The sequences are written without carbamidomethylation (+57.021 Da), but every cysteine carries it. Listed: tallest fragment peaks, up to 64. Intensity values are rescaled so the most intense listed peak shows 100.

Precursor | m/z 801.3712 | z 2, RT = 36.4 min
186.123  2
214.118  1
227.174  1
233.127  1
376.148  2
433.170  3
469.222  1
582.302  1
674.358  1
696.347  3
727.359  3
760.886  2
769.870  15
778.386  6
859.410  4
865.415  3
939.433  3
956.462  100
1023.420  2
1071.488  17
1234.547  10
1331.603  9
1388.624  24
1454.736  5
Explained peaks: 469.222 -> y3; 582.302 -> y4; 696.347 -> y5; 859.410 -> y6; 956.462 -> y7; 1071.488 -> y8; 1234.547 -> y9; 1331.603 -> y10; 1388.624 -> y11; 214.118 -> b2; 939.433 -> y7-NH3; 186.123 -> a2; 376.148 -> internal PYD; 433.170 -> internal GPYD
Interpretation: NVGPYDPYNLYMR - secure, 99%
Elemental formula: C73H104N18O21S | Theoretical neutral mass: 1600.7344 Da | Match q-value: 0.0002 | Protein: Limiting CO2-inducible protein B/C beta carbonyic anhydrase domain-containing protein (PPAR00522_LOCUS7207, A0A7S0YBD0) | Position in protein: 49-61 | Observed mass: 1600.728 Da

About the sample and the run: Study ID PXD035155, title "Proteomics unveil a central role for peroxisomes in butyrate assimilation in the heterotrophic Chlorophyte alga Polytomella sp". The biological source of the sample is Polytomella sp. SAG 198.80. Sample conditions: strain: SAG 198.80; material: cells; medium: HBP medium with butyrate (1 gC/L); time: exponential growth phase. Digestion enzyme: trypsin. The instrument in this experiment was Q Exactive HF.